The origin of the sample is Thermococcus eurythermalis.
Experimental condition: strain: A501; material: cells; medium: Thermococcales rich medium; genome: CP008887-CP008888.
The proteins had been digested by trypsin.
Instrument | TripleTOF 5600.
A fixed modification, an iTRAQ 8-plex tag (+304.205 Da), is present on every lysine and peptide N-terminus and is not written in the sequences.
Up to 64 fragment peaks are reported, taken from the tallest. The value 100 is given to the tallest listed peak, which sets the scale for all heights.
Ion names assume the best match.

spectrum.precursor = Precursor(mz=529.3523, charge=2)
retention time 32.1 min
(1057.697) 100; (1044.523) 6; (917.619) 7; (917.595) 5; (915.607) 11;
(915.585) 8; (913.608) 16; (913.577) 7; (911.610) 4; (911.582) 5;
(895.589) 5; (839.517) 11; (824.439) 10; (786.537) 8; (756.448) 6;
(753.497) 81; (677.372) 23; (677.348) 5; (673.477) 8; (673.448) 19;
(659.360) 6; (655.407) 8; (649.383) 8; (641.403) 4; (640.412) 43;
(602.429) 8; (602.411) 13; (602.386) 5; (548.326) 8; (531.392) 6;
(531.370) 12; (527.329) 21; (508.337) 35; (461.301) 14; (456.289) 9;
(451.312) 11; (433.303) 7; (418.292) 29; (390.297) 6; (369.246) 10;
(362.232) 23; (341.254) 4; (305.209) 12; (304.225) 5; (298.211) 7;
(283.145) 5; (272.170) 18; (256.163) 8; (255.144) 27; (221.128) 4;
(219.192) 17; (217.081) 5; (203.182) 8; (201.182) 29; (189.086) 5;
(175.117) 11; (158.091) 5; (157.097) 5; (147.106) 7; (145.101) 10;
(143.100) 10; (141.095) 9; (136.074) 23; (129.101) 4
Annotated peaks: y(1) +R at 175.117; y(2) +P at 272.170; y(4) +AI at 456.289; y(5) +A at 527.329; y(6) +L at 640.412; b(1) +L at 418.292; b(2) +L at 531.370; b(3) +A at 602.411; b(4) +A at 673.448; b(5) +I at 786.537; y(1)-NH3 at 158.091; y(2)-NH3 at 255.144; a(1) at 390.297; prec at 1057.697; internal LAA at 256.163; internal LAAI at 369.246; tag ion at 305.209
Peptide matches:
#1 LLAAIPR - secure
Precursor error: -5.8 ppm
Bonds covered: 6 of 6
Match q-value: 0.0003
Protein match: Peptide ABC transporter ATPase (TEU_03200, A0A097QSJ0)
Location: 254-260
Species: Thermococcus eurythermalis
Stretches of unproven order: none
Probably co-isolated: GVSEFYGVSETFGK, charge 4, m/z 529.53; its peaks: y(1) at 451.312; b(2) at 461.301; y(2) at 508.337; b(3) at 548.326; y(3) at 655.407; b(4) at 677.372; y(4) at 756.448; b(5) at 824.439; b(7) at 1044.523